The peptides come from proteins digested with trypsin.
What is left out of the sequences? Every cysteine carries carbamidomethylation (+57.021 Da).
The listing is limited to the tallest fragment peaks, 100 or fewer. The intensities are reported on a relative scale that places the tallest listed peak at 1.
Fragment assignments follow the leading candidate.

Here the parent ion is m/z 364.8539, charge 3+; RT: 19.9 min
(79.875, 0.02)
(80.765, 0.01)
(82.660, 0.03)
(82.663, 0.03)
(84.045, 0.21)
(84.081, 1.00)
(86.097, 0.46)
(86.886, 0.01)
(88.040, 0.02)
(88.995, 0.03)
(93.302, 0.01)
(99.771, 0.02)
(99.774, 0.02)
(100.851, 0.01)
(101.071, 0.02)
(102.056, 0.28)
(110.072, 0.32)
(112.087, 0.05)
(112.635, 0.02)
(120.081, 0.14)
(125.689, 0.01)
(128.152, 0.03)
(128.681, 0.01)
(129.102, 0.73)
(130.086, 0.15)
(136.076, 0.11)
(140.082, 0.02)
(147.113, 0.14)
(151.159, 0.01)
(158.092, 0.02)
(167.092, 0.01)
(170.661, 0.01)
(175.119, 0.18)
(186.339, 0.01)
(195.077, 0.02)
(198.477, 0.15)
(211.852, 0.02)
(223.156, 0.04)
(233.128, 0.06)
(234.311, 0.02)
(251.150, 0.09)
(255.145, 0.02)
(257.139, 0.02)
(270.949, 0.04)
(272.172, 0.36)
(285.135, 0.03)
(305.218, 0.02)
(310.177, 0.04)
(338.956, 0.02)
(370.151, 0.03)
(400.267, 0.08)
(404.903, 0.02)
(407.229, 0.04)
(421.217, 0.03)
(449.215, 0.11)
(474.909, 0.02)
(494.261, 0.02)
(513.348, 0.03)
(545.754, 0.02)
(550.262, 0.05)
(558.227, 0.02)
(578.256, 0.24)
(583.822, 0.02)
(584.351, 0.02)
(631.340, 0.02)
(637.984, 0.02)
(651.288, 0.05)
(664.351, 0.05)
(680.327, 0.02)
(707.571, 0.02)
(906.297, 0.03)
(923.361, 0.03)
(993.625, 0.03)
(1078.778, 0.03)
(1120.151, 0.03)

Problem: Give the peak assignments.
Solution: 147.11 -> y1, 310.18 -> y2, 407.23 -> y3, 494.26 -> y4, 680.33 -> y6, 129.10 -> y1-H2O, 130.09 -> y1-NH3, 84.05 -> immonium E-H2O, 84.08 -> immonium K-NH3, 102.06 -> immonium E, 110.07 -> immonium H, 120.08 -> immonium F, 136.08 -> immonium Y

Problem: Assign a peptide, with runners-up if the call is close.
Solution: KFHGESPYK 99%

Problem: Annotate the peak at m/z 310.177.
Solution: The ion observed at m/z 310.177 is y2. It represents the last 2 residues (YK), charge 1+.

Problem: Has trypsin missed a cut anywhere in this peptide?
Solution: n = 1; after K1.

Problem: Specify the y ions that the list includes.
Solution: y1, y2, y3, y4 and y6.